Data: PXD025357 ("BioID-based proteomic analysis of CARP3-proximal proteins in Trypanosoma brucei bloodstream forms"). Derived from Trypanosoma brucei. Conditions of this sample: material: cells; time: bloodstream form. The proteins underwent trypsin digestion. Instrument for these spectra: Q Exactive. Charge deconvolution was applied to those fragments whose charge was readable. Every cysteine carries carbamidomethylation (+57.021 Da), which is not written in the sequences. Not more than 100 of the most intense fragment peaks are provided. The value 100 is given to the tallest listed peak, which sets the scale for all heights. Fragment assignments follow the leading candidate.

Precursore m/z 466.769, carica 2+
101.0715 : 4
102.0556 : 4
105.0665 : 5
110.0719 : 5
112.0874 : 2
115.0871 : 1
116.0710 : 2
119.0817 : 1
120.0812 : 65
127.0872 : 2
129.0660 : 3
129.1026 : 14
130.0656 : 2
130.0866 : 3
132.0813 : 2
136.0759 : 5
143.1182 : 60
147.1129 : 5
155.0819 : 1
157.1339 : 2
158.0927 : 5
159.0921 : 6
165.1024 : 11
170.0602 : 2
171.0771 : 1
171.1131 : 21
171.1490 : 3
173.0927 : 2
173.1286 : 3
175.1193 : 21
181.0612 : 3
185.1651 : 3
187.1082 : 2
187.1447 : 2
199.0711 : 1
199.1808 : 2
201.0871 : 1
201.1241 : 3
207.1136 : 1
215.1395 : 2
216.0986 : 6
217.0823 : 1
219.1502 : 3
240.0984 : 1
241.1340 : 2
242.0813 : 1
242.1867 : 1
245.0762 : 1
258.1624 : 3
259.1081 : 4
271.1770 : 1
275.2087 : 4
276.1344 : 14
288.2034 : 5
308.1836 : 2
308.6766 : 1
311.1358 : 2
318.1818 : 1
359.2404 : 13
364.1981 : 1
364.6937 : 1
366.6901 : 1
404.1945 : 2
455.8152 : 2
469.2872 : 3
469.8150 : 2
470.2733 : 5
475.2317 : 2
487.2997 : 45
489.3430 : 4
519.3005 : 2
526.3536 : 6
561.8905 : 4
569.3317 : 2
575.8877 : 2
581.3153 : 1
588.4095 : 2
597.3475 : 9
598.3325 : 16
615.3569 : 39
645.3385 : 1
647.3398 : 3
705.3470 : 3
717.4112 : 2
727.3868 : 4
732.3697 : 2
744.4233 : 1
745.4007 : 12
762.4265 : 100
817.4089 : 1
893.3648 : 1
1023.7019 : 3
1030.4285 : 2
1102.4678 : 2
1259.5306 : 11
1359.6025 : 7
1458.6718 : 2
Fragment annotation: 175.1193 (y1 +R); 288.2034 (y2 +L); 359.2404 (y3 +A); 487.2997 (y4 +Q); 615.3569 (y5 +Q); 308.1836 (y5^2+); 762.4265 (y6 +F); 171.1131 (b2 +AV); 318.1818 (b3 +F); 645.3385 (b6 +QQA); 158.0927 (y1-NH3); 271.1770 (y2-NH3); 469.2872 (y4-H2O); 470.2733 (y4-NH3); 598.3325 (y5-NH3); 745.4007 (y6-NH3); 143.1182 (a2); 276.1344 (internal FQ); 404.1945 (internal FQQ); 475.2317 (internal FQQA); 101.0715 (imm. Q); 112.0874 (imm. R-NH3); 120.0812 (imm. F)
Best candidate: AVFQQALR
Confidence: 99%
Alternative assignments: nothing close
Formula: C42H69N13O11 | Matched intensity: 66% | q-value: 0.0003 | From protein: Sarcoplasmic reticulum glycoprotein, putative (Tb04.1H19.730, Q584E9) | Residues: 206-213 | Taxon: Trypanosoma brucei | Order not shown by the fragments: A1-V2